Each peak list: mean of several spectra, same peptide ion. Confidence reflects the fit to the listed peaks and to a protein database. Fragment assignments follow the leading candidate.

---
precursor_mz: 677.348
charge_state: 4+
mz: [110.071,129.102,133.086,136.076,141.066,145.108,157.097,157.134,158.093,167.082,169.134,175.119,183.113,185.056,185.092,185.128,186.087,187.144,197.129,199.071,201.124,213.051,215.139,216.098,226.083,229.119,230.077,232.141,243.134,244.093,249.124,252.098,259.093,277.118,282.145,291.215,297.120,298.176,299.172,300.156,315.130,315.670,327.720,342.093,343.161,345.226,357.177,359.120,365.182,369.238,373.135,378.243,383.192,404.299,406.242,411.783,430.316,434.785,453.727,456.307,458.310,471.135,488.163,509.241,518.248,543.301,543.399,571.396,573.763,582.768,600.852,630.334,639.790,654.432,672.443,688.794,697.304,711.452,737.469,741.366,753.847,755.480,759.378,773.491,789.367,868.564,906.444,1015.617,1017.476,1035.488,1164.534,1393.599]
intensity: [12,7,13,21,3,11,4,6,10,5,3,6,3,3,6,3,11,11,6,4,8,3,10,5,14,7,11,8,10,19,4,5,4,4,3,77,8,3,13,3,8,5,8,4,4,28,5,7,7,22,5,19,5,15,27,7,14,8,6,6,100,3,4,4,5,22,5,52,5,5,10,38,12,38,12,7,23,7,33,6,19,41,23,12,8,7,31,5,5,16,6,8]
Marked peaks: 291.215 -> y1, 406.242 -> y2, 543.301 -> y3, 630.334 -> y4, 315.670 -> y4^2, 759.378 -> y5, 906.444 -> y6, 453.727 -> y6^2, 1035.488 -> y7, 518.248 -> y7^2, 1164.534 -> y8, 582.768 -> y8^2, 639.790 -> y9^2, 1393.599 -> y10, 697.304 -> y10^2, 753.847 -> y11^2, 789.367 -> y12^2, 232.141 -> b1, 345.226 -> b2, 458.310 -> b3, 571.396 -> b4, 672.443 -> b5, 773.491 -> b6, 1015.617 -> b8, 741.366 -> y5-H2O, 1017.476 -> y7-H2O, 509.241 -> y7-H2O^2, 573.763 -> y8-H2O^2, 688.794 -> y10-NH3^2, 654.432 -> b5-H2O, 755.480 -> b6-H2O, 868.564 -> b7-H2O, 430.316 -> a3, 543.399 -> a4, 157.134 -> AL-CO internal, 158.093 -> NA-CO internal, 185.128 -> AL internal, 186.087 -> NA internal, 187.144 -> IT-CO internal, 197.129 -> IT-H2O internal, 201.124 -> LD-CO internal, 215.139 -> IT internal, 216.098 -> EN-CO internal, 226.083 -> EN-H2O internal, 229.119 -> LD internal, 230.077 -> DN internal, 243.134 -> IE internal, 244.093 -> EN internal, 249.124 -> EF-CO internal, 259.093 -> EE internal, 277.118 -> EF internal, 297.120 -> ENA-H2O internal, 299.172 -> NAL internal, 300.156 -> ALD internal, 315.130 -> ENA internal, 343.161 -> LDN internal, 357.177 -> IEN internal, 359.120 -> DNE internal, 373.135 -> NEE internal, 488.163 -> DNEE internal, 110.071 -> immonium H, 145.108 -> whole tag
Leading candidate: [iTRAQ4plex]-SILITTIENALDNEEFESHDK[iTRAQ4plex] (99%)
Calculated mass: 2705.3639 Da; Matched intensity: 79%

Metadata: The sample is from Plasmodium falciparum. The peptide ions were fragmented by HCD.